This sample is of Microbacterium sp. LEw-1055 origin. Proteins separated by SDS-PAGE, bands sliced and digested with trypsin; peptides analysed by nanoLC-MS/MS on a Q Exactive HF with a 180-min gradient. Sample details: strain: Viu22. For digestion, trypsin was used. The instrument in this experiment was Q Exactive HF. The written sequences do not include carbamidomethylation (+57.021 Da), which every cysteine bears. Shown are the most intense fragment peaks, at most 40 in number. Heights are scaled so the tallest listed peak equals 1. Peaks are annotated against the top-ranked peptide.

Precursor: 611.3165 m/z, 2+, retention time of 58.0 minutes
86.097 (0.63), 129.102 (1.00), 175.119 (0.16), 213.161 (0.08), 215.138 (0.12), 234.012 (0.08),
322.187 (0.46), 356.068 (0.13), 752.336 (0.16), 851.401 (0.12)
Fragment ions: L/I immonium at 86.097; y(1) at 175.119; a(2) at 215.138; y(2) at 322.187; y(5) at 752.336; y(6) at 851.401
First choice: LEKVWEDFR
Certainty: 99%
Lower-ranked matches: none
Molecular formula: C57H84N14O16 | Monoisotopic mass: 1220.6190 Da | Matched intensity: 56% | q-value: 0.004 | Precursor neutral mass: 1220.618 Da | Residues the ladder does not order: L1-K3, W5-D7